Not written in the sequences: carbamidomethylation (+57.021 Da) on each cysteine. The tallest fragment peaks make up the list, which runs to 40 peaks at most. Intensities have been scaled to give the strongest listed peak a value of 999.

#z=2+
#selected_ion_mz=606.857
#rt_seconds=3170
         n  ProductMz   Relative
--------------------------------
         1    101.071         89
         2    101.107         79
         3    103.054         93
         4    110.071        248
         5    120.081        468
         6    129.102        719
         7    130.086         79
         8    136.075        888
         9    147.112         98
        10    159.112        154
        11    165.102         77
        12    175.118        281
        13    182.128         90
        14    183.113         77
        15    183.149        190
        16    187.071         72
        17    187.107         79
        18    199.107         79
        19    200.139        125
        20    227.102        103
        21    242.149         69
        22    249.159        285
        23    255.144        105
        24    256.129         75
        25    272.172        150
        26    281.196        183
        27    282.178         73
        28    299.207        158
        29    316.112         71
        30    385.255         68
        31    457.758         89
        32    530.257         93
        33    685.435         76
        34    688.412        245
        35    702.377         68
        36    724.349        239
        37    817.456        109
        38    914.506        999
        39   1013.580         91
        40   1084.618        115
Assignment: KAVPEGFVIPR
Estimated probability: 99%
Also possible: none
Modifications: none
Calculated monoisotopic mass: 1211.7026 Da
Intensity explained: 52%
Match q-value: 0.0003
Protein: Nicotinamide phosphoribosyltransferase (NAMPT, P43490)
Location: 117-127
Species: Homo sapiens
Neutral mass: 1211.699 Da
Cleavage: one end was not made by the enzyme
Stretches of unproven order: G6-V8
Fragment ions:
| m/z | ion |
|---|---|
| 101.107 | a1 |
| 120.081 | imm. F |
| 175.118 | y1 |
| 182.128 | b2-H2O |
| 183.113 | b2-NH3 |
| 187.071 | internal-EG |
| 199.107 | internal-PE-CO |
| 200.139 | b2 |
| 227.102 | internal-PE |
| 255.144 | y2-NH3 |
| 272.172 | y2 |
| 281.196 | b3-H2O |
| 282.178 | b3-NH3 |
| 299.207 | b3 |
| 385.255 | y3 |
| 457.758 | y8 2+ |
| 530.257 | internal-PEGFV |
| 688.412 | y6 |
| 817.456 | y7 |
| 914.506 | y8 |
| 1013.580 | y9 |
| 1084.618 | y10 |

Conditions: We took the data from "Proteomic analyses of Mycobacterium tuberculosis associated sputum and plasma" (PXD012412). Species listed for the study: Mycobacterium tuberculosis and Homo sapiens. Conditions of this sample: extract: FASP tryptic digest. The proteins underwent trypsin digestion. Fragmentation: HCD; instrument: Q Exactive.